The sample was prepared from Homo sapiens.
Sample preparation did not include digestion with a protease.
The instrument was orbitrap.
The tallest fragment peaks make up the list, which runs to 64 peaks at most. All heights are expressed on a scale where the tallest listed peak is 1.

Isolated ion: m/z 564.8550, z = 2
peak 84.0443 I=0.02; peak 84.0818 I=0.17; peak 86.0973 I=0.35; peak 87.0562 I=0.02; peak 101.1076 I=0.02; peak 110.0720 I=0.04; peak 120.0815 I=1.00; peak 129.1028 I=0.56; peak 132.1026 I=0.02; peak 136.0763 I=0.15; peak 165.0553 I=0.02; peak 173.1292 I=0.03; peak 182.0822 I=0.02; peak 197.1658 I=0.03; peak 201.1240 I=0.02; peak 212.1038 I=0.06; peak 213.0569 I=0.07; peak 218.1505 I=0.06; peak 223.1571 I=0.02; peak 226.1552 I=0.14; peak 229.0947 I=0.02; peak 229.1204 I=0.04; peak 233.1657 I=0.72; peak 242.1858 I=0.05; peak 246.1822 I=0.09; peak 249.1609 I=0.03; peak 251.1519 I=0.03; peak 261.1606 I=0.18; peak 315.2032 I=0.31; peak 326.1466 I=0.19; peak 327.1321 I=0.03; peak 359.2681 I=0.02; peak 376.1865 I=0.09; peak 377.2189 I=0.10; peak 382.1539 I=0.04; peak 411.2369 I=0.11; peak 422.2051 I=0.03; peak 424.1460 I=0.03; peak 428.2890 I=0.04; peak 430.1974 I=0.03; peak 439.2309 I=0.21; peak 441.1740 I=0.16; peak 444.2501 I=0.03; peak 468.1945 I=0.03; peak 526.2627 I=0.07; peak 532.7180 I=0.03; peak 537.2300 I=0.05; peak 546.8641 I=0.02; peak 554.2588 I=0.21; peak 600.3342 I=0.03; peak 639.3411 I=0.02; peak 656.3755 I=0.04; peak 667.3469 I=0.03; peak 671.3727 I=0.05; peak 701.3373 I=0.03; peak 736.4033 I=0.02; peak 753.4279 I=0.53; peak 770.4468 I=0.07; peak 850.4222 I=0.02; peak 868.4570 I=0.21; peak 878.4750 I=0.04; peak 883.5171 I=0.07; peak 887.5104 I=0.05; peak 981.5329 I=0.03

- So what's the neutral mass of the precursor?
  Taking the proton mass 1.00728 off the m/z and then multiplying by 2 gives 1127.695 Da.

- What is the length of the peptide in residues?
  Peptide length = 11 residues.

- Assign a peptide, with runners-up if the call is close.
  KLSDGVAVLKV
Match confidence: very high
Runners-up: none found

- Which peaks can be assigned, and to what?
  {"753.43": "b8-NH3", "86.10": "imm(L/I)", "84.08": "imm(K-NH3)", "246.18": "y2", "770.45": "b8", "883.52": "b9", "242.19": "b2", "671.37": "b7", "887.51": "y9", "600.33": "b6", "444.25": "b4", "101.11": "a1", "359.27": "y3"}
Likely also present: FLDPNNIPKA (2+, m/z 564.81): y2 218.15, b2 261.16, y3 315.20, b3 376.19, y4 428.29, y6 656.38, y8 868.46, y9 981.53